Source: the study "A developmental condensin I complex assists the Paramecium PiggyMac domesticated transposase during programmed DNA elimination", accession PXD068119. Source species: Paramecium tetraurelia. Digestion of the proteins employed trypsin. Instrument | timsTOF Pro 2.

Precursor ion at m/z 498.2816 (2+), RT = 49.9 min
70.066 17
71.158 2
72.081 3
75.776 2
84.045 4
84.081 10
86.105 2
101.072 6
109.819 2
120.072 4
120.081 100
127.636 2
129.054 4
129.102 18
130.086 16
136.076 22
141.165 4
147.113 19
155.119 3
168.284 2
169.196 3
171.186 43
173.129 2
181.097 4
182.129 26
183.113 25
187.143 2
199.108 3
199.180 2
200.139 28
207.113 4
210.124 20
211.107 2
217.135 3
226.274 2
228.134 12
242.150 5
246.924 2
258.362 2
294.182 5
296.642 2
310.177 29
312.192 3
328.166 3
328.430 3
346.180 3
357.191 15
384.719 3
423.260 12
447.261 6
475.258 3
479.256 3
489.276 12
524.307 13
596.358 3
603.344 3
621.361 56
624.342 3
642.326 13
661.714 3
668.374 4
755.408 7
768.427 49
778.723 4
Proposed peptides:
1) QVFPTLYK, probability 99%
Monoisotopic mass: 994.5488 Da
Precursor mass error: -0.1 ppm
Share of listed intensity explained: 71%
Cleavages seen: 6 of 7
Measured neutral mass: 994.549 Da
Order not shown by the fragments: Q1-V2
Peak annotations: {"immonium P": 70.066, "immonium V": 72.081, "immonium Q-NH3": 84.045, "immonium K-NH3": 84.081, "a1": 101.072, "immonium F": 120.081, "y1-H2O": 129.102, "y1-NH3": 130.086, "immonium Y": 136.076, "y1": 147.113, "PT-H2O internal": 181.097, "PT internal": 199.108, "a2": 200.139, "b2-H2O": 210.124, "b2-NH3": 211.107, "b2": 228.134, "PTL-H2O internal": 294.182, "y2": 310.177, "PTL internal": 312.192, "b3-H2O": 357.191, "y6(2+)": 384.719, "y3": 423.260, "PTLY internal": 475.258, "p-H2O(2+)": 489.276, "y4": 524.307, "y5-H2O": 603.344, "y5": 621.361, "b6-H2O": 668.374, "y6": 768.427}